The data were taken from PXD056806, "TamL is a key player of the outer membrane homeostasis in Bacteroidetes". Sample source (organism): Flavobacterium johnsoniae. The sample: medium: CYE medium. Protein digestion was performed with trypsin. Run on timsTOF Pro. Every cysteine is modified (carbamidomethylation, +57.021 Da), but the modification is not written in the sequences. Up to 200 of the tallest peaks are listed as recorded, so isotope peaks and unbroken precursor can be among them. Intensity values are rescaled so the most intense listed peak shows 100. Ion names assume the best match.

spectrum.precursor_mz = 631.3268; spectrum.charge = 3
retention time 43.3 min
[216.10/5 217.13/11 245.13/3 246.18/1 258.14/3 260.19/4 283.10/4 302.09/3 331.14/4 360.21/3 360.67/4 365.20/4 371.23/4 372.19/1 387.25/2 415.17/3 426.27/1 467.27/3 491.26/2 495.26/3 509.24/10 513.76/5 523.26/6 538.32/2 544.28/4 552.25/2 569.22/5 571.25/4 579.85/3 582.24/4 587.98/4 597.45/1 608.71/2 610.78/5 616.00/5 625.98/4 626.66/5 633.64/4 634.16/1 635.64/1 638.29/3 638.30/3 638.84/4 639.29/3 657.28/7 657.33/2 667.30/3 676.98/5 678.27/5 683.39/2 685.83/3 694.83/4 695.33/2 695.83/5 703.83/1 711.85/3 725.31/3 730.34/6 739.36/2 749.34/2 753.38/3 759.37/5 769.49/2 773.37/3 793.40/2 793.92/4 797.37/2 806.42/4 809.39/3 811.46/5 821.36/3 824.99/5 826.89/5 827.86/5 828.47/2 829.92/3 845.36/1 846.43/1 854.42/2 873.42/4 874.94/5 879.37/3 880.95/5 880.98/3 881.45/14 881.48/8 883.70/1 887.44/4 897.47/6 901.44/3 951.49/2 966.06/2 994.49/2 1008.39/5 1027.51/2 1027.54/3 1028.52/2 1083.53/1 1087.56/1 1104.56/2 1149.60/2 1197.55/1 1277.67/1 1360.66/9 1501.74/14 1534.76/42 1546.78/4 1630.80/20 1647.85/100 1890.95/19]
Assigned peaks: 1647.85 -> y15, 1534.76 -> y14, 1630.80 -> y15-NH3, 217.13 -> a2, 897.47 -> y8, 513.76 -> y9++, 759.37 -> y14-NH3++, 638.84 -> y11++, 873.42 -> b16++, 260.19 -> y2, 371.23 -> int. IIGS, 753.38 -> b7, 880.98 -> y16++, 667.30 -> b12++, 245.13 -> b2, 739.36 -> y13++, 372.19 -> int. IGSN
Ranking:
* MIIGSNHIESHNEGLLK (confidence 0.95)
Modified residues: none
Monoisotopic mass: 1890.9622 Da
Matched intensity: 39%
Bond coverage: 11 of 16
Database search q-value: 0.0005
Residues the ladder does not order: S5-N6, S10-N12, E13-L15